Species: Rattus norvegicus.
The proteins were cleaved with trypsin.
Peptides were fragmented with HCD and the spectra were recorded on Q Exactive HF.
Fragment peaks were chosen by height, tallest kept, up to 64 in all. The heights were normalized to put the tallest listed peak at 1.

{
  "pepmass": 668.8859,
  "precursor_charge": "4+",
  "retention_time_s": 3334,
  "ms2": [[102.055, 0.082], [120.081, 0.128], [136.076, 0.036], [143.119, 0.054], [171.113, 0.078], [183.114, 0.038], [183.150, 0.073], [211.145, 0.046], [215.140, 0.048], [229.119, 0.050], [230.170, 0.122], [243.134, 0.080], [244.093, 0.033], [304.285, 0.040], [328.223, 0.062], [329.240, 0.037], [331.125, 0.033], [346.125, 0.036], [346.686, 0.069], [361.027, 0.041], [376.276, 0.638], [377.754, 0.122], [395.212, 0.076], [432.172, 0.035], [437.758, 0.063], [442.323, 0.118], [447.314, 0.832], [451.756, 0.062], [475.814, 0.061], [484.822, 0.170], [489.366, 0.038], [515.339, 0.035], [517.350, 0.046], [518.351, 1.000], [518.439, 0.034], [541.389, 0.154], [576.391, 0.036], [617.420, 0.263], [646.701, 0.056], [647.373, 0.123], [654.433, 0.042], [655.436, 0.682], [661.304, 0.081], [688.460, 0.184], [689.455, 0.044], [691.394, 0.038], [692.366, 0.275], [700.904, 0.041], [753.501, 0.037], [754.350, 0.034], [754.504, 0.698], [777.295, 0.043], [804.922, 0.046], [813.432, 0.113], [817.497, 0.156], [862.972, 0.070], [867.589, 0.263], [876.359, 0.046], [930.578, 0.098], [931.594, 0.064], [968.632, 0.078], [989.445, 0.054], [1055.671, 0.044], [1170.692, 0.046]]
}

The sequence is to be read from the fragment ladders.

From precursor m/z 668.8859 and charge 4+, the neutral mass comes to 2671.514 Da.

y ions: C-terminus first, starting mass water plus a proton (19.018):
y1 376.276: +357.258 = K(+229.16)
y2 447.314: +71.038 = A
y3 518.351: +71.037 = A
y4 617.420: +99.069 = V
y5 688.460: +71.040 = A
y6 817.497: +129.037 = E
y7 930.578: +113.081 = L/I
Remainder from the last y ion to MH+: 1741.94 = a gap of unknown composition

b series, read from the N-terminus, beginning at a proton (1.007):
b1 329.240: +328.233 = V with the terminal +229.16
b2 442.323: +113.083 = L/I
b3 541.389: +99.066 = V
b4 655.436: +114.047 = N
b5 754.504: +99.068 = V
b6 867.589: +113.085 = L/I
b7 968.632: +101.043 = T
b8 1055.671: +87.039 = S
b9 1170.692: +115.021 = D

Between the cleavages of b 1170.692 and y 930.578, by the precursor mass: 572.26 = a gap of unknown composition

These steps get as far as (tmt)-VLVNVLTSD[572.26]LEAVAAK(tmt), leaving the gaps open. Any L could be I.

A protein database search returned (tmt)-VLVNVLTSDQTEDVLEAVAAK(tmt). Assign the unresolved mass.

The gap of 572.26 is QTEDV, calculated 572.244.
Whole peptide: calculated 2671.505 Da, measured 2671.514.

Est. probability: 99%
Interpreted peaks:
102.055,immonium E
143.119,int(AV-CO)
171.113,int(AV)
215.140,int(LT)
230.170,cleaved tag
243.134,int(LE)
244.093,int(DQ)
329.240,b1+
331.125,int(SDQ)
346.125,int(TED)
376.276,y1+
432.172,int(TSDQ)
442.323,b2+
447.314,y2+
518.351,y3+
541.389,b3+
617.420,y4+
655.436,b4+
688.460,y5+
754.504,b5+
817.497,y6+
867.589,b6+
930.578,y7+
968.632,b7+
1055.671,b8+
1170.692,b9+